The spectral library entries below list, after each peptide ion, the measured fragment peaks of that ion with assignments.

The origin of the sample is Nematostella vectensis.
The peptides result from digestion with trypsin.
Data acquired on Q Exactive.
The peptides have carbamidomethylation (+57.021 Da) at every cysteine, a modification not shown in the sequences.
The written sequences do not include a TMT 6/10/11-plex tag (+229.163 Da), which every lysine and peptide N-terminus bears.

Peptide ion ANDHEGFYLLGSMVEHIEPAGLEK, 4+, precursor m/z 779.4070
102.0550 [8] (imm E)
104.0528 [7] (imm M)
110.0712 [100] (imm H)
120.0805 [14] (imm F)
136.0749 [19] (imm Y)
141.1017 [5] (internal PA-CO)
169.0966 [4] (internal PA)
221.1025 [3]
223.1544 [7] (internal HI-CO)
226.1176 [4] (internal PAG)
230.1693 [20] (tag ion)
243.2784 [5]
249.0971 [4] (internal HE-H2O)
251.1494 [7] (internal HI)
258.0896 [3]
267.1078 [10] (internal HE)
362.1806 [8] (internal EHI-H2O)
366.1756 [4] (internal VEH)
368.1589 [4] (internal GFY)
376.2743 [27] (y1)
380.1914 [9] (internal EHI)
505.3163 [19] (y2)
530.2751 [40] (b3)
613.2733 [4]
618.4003 [6] (y3)
639.3387 [39] (a4)
641.2684 [8]
667.3342 [45] (b4)
675.4211 [23] (y4)
726.3561 [6]
746.4570 [11] (y5)
754.3512 [15]
768.3809 [11] (a5)
796.3756 [50] (b5)
835.3868 [5] (b6-H2O)
843.5105 [81] (y6)
853.3975 [93] (b6)
867.4352 [7]
882.9332 [3]
883.3885 [5]
954.4600 [6]
954.5423 [12] (y7-H2O)
972.4702 [75] (a7)
972.5529 [28] (y7)
982.4537 [4] (b7-H2O)
996.4763 [4]
1000.4648 [87] (b7)
1085.6357 [13] (y8)
1135.5331 [37] (a8)
1145.5173 [4] (b8-H2O)
1163.5271 [63] (b8)
1222.6948 [12] (y9)
1248.6154 [7] (a9)
1276.6110 [26] (b9)
1389.6927 [9] (b10)
1446.7164 [5] (b11)
1515.7360 [13] (b12-H2O)
1533.7491 [6] (b12)
1646.7766 [5] (b13-H2O)
1725.8929 [6] (y14)
1838.9806 [4] (y15)
1893.8986 [7]
2030.9579 [4]
2116.1299 [4]
Match probability: 99%

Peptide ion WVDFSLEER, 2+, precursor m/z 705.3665
101.0711 [4]
102.0550 [14] (imm E)
110.0711 [18]
112.0867 [9] (imm R-NH3)
115.0865 [5]
116.0703 [7]
120.0806 [18] (imm F)
124.0865 [10]
136.0752 [12]
158.0917 [19] (y1-NH3)
158.1355 [4]
172.0704 [3]
175.1183 [81] (y1)
176.1587 [14]
188.1588 [14]
201.1224 [4]
226.1176 [6]
230.1693 [100] (tag ion)
248.1801 [5]
259.0911 [3]
269.1233 [7]
276.1652 [11]
287.1338 [8] (y2-NH3)
304.1603 [44] (y2)
315.2575 [8]
343.2525 [6]
345.1961 [3]
376.2742 [14]
379.6949 [4]
388.2526 [7] (a1)
398.1651 [3]
405.2095 [3]
416.2478 [23] (b1)
442.7474 [3]
474.2377 [4]
487.3058 [3]
515.3150 [7] (b2)
546.3770 [3]
600.3906 [7]
630.3416 [29] (b3)
633.3184 [4] (y5)
638.3403 [3]
696.8545 [4] (prec-NH3^2)
777.4081 [7] (b4)
780.3856 [21] (y6)
837.4445 [3]
846.4242 [5] (b5-H2O)
864.4418 [14] (b5)
895.4100 [4] (y7)
896.4187 [9]
949.5233 [3] (a6)
960.5167 [6]
977.5186 [3] (b6)
978.5246 [10]
994.4792 [5] (y8)
995.4831 [14]
1068.5372 [9]
1106.5632 [5] (b7)
1107.5670 [12]
1181.5543 [13]
1235.5695 [12]
1236.5931 [6]
1252.5948 [23]
1253.5865 [57]
Match probability: 99%

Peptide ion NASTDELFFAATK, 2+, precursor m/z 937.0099
100.1031 [4]
102.0549 [4] (imm E)
110.0712 [6]
120.0806 [18] (imm F)
136.0753 [5]
140.0466 [14]
158.1357 [5]
168.0651 [5]
171.0757 [4]
175.1183 [9]
176.1591 [17]
188.1591 [11]
230.1693 [100] (tag ion)
247.1950 [3]
266.0779 [4]
307.1038 [4]
316.2166 [8] (a1)
343.2524 [3]
344.2118 [29] (b1)
355.1942 [3]
376.2745 [36] (y1)
386.2588 [6]
415.2488 [19] (b2)
425.9301 [4]
430.2863 [6]
433.2963 [4]
477.3219 [24] (y2)
499.3025 [3]
502.2806 [11] (b3)
529.3529 [3]
548.3588 [24] (y3)
559.3279 [3]
575.3337 [3] (a4)
603.3298 [3] (b4)
619.3944 [20] (y4)
625.1010 [12]
672.4106 [3]
718.3533 [34] (b5)
766.4623 [15] (y5)
780.4245 [4]
819.4000 [4] (a6)
847.3955 [29] (b6)
913.5324 [12] (y6)
915.4980 [6]
960.4793 [19] (b7)
1026.6147 [4] (y7)
1107.5469 [14] (b8)
1155.6586 [7] (y8)
1248.6951 [18]
1254.6160 [6] (b9)
1255.6179 [15]
1271.6852 [4]
1325.6528 [6] (b10)
1326.6547 [11]
1372.7349 [4]
1397.6926 [8]
1458.7531 [3] (y11)
1459.7651 [8]
1498.7310 [3]
1530.8075 [7]
1644.8354 [5]
1698.8667 [6]
1715.8787 [20]
1855.9951 [17]
Match probability: 99%